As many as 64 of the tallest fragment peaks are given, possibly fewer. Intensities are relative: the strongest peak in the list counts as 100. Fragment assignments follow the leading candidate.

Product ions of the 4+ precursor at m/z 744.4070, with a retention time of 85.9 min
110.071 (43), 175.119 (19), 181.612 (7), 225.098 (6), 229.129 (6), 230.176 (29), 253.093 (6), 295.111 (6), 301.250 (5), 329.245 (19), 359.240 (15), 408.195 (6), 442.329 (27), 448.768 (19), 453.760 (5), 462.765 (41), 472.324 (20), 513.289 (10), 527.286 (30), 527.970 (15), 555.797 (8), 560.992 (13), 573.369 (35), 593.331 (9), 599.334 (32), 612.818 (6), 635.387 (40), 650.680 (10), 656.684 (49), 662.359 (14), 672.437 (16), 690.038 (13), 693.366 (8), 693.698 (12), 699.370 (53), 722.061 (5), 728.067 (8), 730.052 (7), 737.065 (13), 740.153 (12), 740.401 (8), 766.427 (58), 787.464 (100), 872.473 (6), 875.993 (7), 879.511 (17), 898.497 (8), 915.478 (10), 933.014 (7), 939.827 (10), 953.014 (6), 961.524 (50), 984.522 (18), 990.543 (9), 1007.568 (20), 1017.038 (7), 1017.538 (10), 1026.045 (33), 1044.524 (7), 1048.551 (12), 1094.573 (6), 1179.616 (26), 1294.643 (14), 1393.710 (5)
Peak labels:
175.119	y1 +R
359.240	y3 +IA
472.324	y4 +I
635.387	y5 +Y
766.427	y6 +M
879.511	y7 +I
1007.568	y8 +Q
1179.616	y10 +GD
1294.643	y11 +D
1393.710	y12 +V
875.993	y13^2+ +K(tmt)
933.014	y14^2+ +N
961.524	y15^2+ +G
1026.045	y16^2+ +E
1094.573	y17^2+ +H
730.052	y17^3+
329.245	b1 +(tmt)-V
442.329	b2 +I
573.369	b3 +M
672.437	b4 +V
787.464	b5 +D
462.765	b6^2+ +H
527.286	b7^2+ +E
555.797	b8^2+ +G
612.818	b9^2+ +N
527.970	b10^3+ +K(tmt)
560.992	b11^3+ +V
898.497	b12^2+ +D
599.334	b12^3+
984.522	b14^2+ +GD
656.684	b14^3+
1048.551	b15^2+ +Q
699.370	b15^3+
737.065	b16^3+ +I
229.129	y2-NH3
990.543	y8-NH3
953.014	y15-NH3^2+
1017.038	y16-H2O^2+
1017.538	y16-NH3^2+
453.760	b6-H2O^2+
301.250	a1
740.153	prec-NH3^4+
225.098	internal DH-CO
253.093	internal DH
295.111	internal MY
408.195	internal IMY
110.071	Imm-H
740.401	prec-NH3^4+ M+1
Call: (tmt)-VIMVDHEGNK(tmt)VDGDQIMYIIAR [high]
Modified residues: a TMT 6/10/11-plex tag on the N-terminus and a TMT 6/10/11-plex tag on K10 | Elemental formula: C125[13C]8H218N32[15N]2O38S2 | Monoisotopic mass: 2973.5822 Da | Intensity explained: 85% | Cleavages seen: 19 of 21 | Protein's organism: Escherichia coli | Precursor neutral mass: 2973.599 Da | Order not shown by the fragments: G13-D14, I20-A21

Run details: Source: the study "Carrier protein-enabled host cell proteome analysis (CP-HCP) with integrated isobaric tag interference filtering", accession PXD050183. The sample was sourced from Escherichia coli. Conditions of this sample: strain: DH5-alpha; material: cell lysate digest; medium: LB broth. Proteins were subjected to digestion with trypsin. The instrument in this experiment was Orbitrap Fusion; ions were fragmented by HCD.